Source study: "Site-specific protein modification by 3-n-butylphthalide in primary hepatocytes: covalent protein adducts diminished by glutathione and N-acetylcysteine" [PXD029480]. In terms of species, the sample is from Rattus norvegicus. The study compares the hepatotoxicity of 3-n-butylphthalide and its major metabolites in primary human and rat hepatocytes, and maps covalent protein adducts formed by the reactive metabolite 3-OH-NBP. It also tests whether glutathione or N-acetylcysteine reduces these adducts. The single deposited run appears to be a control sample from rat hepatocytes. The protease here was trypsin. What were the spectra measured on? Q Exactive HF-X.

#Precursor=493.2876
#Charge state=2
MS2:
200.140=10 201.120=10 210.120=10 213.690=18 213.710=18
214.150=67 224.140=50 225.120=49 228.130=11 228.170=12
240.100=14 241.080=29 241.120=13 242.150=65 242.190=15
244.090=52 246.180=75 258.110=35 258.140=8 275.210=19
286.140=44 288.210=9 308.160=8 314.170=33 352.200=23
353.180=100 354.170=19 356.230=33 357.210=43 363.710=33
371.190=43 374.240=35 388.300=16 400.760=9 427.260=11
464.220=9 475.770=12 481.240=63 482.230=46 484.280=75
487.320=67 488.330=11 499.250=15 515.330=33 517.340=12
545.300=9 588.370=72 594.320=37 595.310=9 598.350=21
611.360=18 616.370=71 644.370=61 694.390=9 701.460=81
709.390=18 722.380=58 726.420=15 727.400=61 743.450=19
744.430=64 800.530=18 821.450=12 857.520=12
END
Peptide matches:
1) QLQELQVK (prob. 99%)
Monoisotopic mass: 984.5604 Da
Precursor error: +0.3 ppm
Cleavages seen: 6 of 7
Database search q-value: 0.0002
Source protein: Myosin-9 (Myh9, Q62812)
Organism: Rattus norvegicus
Precursor neutral mass: 984.561 Da
Peak assignments: b_2-18 224.140, b_2-17 225.120, y_2-18 228.170, int. QE-18 240.100, b_2 242.150, y_2 246.180, int. QE 258.110, b_3-18 352.200, b_3-17 353.180, y_3-18 356.230, y_3-17 357.210, y_6-18^2+ 363.710, int. LQE 371.190, y_3 374.240, b_4-18 481.240, b_4-17 482.230, prec-18^2+ 484.280, y_4 487.320, b_4 499.250, b_5-18 594.320, b_5-17 595.310, y_5-18 598.350, y_5 616.370, b_6-18 722.380, y_6-18 726.420, y_6-17 727.400, y_6 744.430, b_7-18 821.450, y_7 857.520